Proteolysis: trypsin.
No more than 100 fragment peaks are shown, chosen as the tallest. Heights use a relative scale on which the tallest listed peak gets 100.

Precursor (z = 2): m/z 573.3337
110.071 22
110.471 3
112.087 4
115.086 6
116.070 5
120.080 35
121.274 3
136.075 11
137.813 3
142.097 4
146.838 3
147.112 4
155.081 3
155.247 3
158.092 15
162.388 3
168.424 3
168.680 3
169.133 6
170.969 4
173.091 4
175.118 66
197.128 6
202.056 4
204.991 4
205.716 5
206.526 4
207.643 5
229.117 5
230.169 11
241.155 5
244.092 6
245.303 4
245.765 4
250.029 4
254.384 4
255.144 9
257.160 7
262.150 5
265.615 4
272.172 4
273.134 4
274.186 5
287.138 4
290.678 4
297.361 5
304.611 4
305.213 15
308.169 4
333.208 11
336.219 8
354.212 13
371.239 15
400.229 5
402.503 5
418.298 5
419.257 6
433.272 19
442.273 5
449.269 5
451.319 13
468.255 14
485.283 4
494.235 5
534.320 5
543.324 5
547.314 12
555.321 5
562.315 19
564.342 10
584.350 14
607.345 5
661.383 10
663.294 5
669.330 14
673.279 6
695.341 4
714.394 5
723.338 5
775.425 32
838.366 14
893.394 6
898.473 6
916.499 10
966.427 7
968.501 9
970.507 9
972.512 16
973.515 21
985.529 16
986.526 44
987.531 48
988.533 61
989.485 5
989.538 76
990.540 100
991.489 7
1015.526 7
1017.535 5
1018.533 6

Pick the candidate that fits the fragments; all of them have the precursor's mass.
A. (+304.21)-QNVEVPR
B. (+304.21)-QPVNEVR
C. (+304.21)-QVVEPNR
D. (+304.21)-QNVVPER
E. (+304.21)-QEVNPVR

Answer: E
Ion types: b and y; matched: 6 for A, 3 for B, 2 for C, 3 for D and 9 for E.

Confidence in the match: very high
Fragment ions:
imm R-NH3 112.09
y1-NH3 158.09
y1 175.12
y2-NH3 257.16
y2 274.19
tag ion 305.21
y3-NH3 354.21
y3 371.24
b1 433.27
y4-NH3 468.26
y4 485.28
a2 534.32
b2 562.32
y5 584.35
b3 661.38
b4 775.43